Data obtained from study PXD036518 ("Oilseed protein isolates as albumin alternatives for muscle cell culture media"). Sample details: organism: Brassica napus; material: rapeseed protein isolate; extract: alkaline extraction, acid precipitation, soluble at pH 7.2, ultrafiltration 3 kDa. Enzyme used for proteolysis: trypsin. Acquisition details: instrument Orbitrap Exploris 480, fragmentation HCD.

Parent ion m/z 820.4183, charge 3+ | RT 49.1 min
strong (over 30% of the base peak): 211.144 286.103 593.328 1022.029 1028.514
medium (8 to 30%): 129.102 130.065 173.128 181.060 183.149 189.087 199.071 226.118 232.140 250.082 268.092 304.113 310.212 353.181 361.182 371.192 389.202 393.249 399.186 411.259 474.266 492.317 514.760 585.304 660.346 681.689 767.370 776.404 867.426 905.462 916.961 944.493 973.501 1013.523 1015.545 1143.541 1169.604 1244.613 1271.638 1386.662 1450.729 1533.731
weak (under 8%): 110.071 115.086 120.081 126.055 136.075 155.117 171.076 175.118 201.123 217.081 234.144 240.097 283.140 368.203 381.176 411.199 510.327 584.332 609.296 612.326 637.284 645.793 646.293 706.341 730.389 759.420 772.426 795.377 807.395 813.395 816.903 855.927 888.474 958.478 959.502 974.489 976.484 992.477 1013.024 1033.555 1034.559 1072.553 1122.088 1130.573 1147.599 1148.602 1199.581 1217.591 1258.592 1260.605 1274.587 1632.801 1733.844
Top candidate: ESSIPLVTVFDKDPSNHPYVSK [0.99]
Modifications: none
Molecular formula: C111H171N27O36
Precursor mass error: -2.0 ppm
Bond coverage: 15 of 21
Measured neutral mass: 2458.233 Da
Stretches of unproven order: E1-S2, P14-N16, P18-V20, S21-K22
Fragment assignments: 110.071 -> immonium H | 120.081 -> immonium F | 129.102 -> y1-H2O | 136.075 -> immonium Y | 173.128 -> SI-CO internal | 183.149 -> IP-CO internal | 189.087 -> a2 | 199.071 -> b2-H2O | 201.123 -> SI internal | 211.144 -> IP internal | 217.081 -> b2 | 234.144 -> y2 | 286.103 -> b3-H2O | 304.113 -> b3 | 310.212 -> PLV internal | 399.186 -> b4-H2O | 411.259 -> SIPL internal | 510.327 -> PLVTV internal | 514.760 -> y9++ | 593.328 -> y5 | 730.389 -> y6 | 767.370 -> y13++ | 816.903 -> y14++ | 867.426 -> y15++ | 916.961 -> y16++ | 973.501 -> y17++ | 1013.024 -> y18-H2O++ | 1013.523 -> y18-NH3++ | 1022.029 -> y18++ | 1028.514 -> y9 | 1122.088 -> y20++ | 1143.541 -> y10 | 1271.638 -> y11 | 1386.662 -> y12 | 1533.731 -> y13 | 1632.801 -> y14 | 1733.844 -> y15